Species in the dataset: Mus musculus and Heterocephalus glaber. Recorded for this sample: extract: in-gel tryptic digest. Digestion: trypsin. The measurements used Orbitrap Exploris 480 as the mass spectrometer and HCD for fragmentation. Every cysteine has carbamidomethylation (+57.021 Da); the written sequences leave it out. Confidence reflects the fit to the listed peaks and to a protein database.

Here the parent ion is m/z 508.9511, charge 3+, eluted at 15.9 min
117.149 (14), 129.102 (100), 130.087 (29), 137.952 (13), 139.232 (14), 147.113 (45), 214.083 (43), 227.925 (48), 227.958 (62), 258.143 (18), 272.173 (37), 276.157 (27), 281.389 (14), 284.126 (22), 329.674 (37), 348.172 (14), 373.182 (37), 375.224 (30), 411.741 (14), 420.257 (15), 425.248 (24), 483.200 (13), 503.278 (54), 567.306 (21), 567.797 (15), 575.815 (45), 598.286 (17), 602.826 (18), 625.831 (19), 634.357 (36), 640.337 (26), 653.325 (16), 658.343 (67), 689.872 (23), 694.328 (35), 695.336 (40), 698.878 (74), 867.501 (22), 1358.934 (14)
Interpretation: KEERPKVPADVEK, 0.99
Mods: none; Elemental formula: C66H113N19O22; Mass error: +0.5 ppm; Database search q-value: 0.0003; Source protein: Sorting nexin-30 (Snx30, Q8CE50); Residues: 362-374; Protein's organism: Mus musculus; Order not shown by the fragments: E3-P5, K6-V7, P8-D10
Fragment matches:
129.102 → y1-H2O
698.878 → y12++
658.343 → y6
503.278 → precursor-NH3+++
575.815 → b10++
147.113 → y1
329.674 → y6++
634.357 → y11++
375.224 → y3
130.087 → y1-NH3
276.157 → y2
640.337 → b5
425.248 → b7-H2O++
689.872 → b12++
867.501 → b7
284.126 → internal PAD
567.306 → b10-NH3++
625.831 → y11-NH3++
258.143 → b2